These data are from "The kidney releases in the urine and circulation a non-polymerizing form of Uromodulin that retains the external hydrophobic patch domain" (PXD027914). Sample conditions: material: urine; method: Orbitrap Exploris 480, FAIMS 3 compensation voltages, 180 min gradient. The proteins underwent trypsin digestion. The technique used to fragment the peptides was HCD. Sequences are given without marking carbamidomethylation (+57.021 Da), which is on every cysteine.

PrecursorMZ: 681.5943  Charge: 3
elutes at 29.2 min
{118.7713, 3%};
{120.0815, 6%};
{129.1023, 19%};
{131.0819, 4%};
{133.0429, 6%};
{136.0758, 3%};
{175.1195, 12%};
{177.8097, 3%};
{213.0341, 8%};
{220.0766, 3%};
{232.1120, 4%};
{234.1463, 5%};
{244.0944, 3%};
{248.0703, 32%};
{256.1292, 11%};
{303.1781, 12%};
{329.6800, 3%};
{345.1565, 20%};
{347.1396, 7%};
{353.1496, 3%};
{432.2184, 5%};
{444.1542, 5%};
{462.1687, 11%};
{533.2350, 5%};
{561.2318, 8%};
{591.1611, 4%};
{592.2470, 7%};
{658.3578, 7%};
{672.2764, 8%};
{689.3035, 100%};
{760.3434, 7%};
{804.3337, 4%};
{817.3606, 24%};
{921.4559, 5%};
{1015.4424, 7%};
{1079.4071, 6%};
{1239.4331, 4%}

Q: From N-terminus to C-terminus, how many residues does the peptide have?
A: 17 residues.

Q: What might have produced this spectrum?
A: SCVDVNECDM[+15.9949]GAPCEQR
Probability correct: 0.99

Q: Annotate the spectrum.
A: 175.1195 (y1), 303.1781 (y2), 432.2184 (y3), 592.2470 (y4), 689.3035 (y5), 345.1565 (y5(2+)), 760.3434 (y6), 817.3606 (y7), 1079.4071 (y9), 1239.4331 (y10), 248.0703 (b2), 347.1396 (b3), 462.1687 (b4), 561.2318 (b5), 804.3337 (b7), 672.2764 (y5-17), 444.1542 (b4-18), 220.0766 (a2), 244.0944 (NE internal), 133.0429 (Imm-C(cam))

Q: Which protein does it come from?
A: EGF-containing fibulin-like extracellular matrix protein 2 (EFEMP2, O95967), residues 200 to 216.

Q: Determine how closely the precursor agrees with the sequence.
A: Taking 681.5939 as the calculated m/z, the error equals +0.6 ppm.